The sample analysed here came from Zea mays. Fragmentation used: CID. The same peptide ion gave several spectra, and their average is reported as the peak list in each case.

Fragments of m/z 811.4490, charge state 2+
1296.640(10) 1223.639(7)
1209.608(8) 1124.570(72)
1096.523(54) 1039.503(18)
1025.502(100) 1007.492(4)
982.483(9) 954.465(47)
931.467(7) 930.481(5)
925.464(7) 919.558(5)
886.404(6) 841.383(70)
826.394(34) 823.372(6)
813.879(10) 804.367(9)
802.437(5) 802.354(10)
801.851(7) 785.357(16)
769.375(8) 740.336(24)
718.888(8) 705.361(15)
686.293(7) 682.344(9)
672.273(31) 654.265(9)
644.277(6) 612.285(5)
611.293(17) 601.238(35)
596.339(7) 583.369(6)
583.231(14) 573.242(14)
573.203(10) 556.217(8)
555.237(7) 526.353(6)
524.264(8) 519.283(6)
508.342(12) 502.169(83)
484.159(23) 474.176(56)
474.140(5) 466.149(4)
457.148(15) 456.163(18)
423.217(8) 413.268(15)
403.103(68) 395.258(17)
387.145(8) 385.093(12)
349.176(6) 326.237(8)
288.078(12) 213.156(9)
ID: VLLSIGGGVGSYGLSSR
P(correct): 99%
Also possible: n/a
Modifications: none; Molecular formula: C71H120N20O23; Explained intensity: 23%; Backbone bonds with an ion: 12 of 16; Residues the ladder does not order: V1-L2, G13-L14, S15-R17
Annotation: y12 (1096.52), y8 (826.39), y11 (1039.50), b4-H2O (395.26), y15(2+) (705.36), b4 (413.27), b5-H2O (508.34), y14 (1296.64), b2 (213.16), y6 (682.34), y10 (982.48), y7 (769.38), b3 (326.24), y13 (1209.61), y9 (925.46), b6 (583.37), y5 (519.28), y3 (349.18), b5 (526.35), precursor-H2O(2+) (802.44)